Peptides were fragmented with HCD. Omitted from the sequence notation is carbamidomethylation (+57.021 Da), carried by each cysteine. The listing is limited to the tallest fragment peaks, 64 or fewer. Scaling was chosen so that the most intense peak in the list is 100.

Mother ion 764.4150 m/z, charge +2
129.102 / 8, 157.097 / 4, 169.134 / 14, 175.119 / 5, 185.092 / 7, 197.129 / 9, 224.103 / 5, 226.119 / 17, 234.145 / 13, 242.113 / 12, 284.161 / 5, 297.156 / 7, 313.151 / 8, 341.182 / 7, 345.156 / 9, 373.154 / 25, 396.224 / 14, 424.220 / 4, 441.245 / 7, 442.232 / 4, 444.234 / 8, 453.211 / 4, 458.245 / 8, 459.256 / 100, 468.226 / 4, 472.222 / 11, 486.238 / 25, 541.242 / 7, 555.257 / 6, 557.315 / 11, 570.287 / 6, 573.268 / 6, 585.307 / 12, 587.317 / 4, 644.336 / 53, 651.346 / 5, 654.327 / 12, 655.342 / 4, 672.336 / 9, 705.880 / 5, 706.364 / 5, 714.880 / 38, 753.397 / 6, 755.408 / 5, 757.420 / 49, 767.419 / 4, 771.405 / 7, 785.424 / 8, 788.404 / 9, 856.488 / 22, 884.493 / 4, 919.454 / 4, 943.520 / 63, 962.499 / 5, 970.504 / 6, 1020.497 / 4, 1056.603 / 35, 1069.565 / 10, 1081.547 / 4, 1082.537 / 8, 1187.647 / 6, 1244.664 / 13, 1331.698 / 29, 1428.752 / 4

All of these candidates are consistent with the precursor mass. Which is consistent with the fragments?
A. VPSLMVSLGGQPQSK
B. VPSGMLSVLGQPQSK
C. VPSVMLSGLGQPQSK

Option B: VPSGMLSVLGQPQSK.

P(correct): 99%
Labelled peaks: 129.102 (y1-H2O), 157.097 (PS-CO internal), 169.134 (a2), 185.092 (PS internal), 197.129 (b2), 224.103 (PSG-H2O internal), 226.119 (QP internal), 234.145 (y2), 242.113 (PSG internal), 284.161 (b3), 313.151 (PQS internal), 341.182 (b4), 373.154 (PSGM internal), 396.224 (LGQP internal), 441.245 (y4-H2O), 442.232 (y4-NH3), 459.256 (y4), 472.222 (b5), 486.238 (PSGML internal), 557.315 (a6), 570.287 (y5-NH3), 573.268 (PSGMLS internal), 585.307 (b6), 587.317 (y5), 644.336 (y6), 654.327 (b7-H2O), 672.336 (b7), 705.880 (y14-H2O++), 706.364 (y14-NH3++), 714.880 (y14++), 753.397 (b8-H2O), 755.408 (precursor-H2O++), 757.420 (y7), 771.405 (b8), 856.488 (y8), 884.493 (b9), 943.520 (y9), 1056.603 (y10), 1069.565 (b11), 1187.647 (y11), 1244.664 (y12), 1331.698 (y13), 1428.752 (y14)